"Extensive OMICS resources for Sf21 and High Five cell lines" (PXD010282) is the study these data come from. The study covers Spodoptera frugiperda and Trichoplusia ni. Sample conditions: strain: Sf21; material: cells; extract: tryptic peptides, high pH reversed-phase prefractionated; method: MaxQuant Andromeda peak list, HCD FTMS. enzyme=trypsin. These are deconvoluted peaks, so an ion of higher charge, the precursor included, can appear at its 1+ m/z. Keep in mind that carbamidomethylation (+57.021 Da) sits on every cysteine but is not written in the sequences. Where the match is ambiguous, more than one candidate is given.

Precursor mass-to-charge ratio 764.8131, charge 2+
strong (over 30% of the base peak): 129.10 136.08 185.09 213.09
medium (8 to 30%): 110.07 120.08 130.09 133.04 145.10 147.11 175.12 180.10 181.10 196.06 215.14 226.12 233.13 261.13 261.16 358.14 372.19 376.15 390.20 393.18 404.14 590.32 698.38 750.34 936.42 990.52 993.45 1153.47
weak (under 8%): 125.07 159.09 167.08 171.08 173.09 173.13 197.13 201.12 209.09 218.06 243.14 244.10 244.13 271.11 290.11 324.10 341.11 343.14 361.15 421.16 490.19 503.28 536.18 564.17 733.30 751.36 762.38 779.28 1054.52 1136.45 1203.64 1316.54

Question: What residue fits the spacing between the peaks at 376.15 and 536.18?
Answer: Subtraction gives 160.03, which matches the residue mass of cysteine (C) with carbamidomethylation (160.03).

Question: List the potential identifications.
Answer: DPYCGWCSLENK
Probability correct: 0.99

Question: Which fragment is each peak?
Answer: [(129.10, "y1-H2O"), (130.09, "y1-NH3"), (133.04, "C(cam) immonium"), (136.08, "Y immonium"), (147.11, "y1"), (159.09, "W immonium"), (173.13, "int. SL-CO"), (185.09, "a2"), (201.12, "int. SL"), (213.09, "b2"), (215.14, "int. LE-CO"), (218.06, "int. CG"), (243.14, "int. LE"), (244.13, "y2-NH3"), (261.16, "y2"), (324.10, "int. YC"), (343.14, "int. CSL-H2O"), (358.14, "b3-H2O"), (361.15, "int. CSL"), (372.19, "y3-H2O"), (376.15, "b3"), (390.20, "y3"), (404.14, "int. CGW"), (421.16, "int. PYC"), (490.19, "int. CSLE"), (503.28, "y4"), (536.18, "b4"), (564.17, "int. CGWC"), (590.32, "y5"), (750.34, "y6"), (779.28, "b6"), (936.42, "y7"), (993.45, "y8"), (1136.45, "y9-NH3"), (1153.47, "y9"), (1316.54, "y10")]

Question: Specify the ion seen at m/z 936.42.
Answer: m/z 936.42: y7, the last 7 residues (WCSLENK), charge 1+.